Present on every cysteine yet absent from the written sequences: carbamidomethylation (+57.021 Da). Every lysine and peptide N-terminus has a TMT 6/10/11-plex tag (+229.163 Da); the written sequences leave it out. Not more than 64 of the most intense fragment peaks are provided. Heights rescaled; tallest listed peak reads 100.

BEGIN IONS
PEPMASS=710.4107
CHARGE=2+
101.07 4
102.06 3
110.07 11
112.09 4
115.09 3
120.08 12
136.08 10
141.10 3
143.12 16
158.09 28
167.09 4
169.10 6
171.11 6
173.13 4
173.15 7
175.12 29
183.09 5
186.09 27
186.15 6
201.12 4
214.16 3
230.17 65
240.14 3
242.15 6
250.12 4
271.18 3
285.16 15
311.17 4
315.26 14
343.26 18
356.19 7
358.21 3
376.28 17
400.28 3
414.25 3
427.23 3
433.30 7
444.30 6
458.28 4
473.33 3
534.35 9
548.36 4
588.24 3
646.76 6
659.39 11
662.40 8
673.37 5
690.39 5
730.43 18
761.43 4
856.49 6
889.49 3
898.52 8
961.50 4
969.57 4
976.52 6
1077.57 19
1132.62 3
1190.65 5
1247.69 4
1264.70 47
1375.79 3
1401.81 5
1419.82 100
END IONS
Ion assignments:
101.07,Imm-Q
112.09,Imm-R-NH3
120.08,Imm-F
158.09,y1-NH3
175.12,y1
230.17,intact tag
240.14,int APA
271.18,y2-NH3
315.26,a1
343.26,b1
358.21,y3-NH3
444.30,b2
659.39,b4
673.37,y6-NH3
690.39,y6
730.43,b5
761.43,y7
889.49,y8
898.52,b7
976.52,y9
1077.57,y10
1132.62,b9
1419.82,p
First choice: ITSQAPAFSLR (secure, 99%)
Modifications: only the fixed ones
Chemical formula: C61[13C]4H107N16[15N]O18
Mass error: -1.1 ppm
Protein: Nitrous-oxide reductase (nosZ, Q59105)

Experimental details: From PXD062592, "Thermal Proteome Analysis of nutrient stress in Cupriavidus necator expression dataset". The sample was taken from Cupriavidus necator H16. Conditions of this sample: strain: H16; material: cells. Digestion of the proteins employed trypsin. Which instrument? Q Exactive. Fragment peaks have been charge-reduced to 1+ wherever their charge could be determined.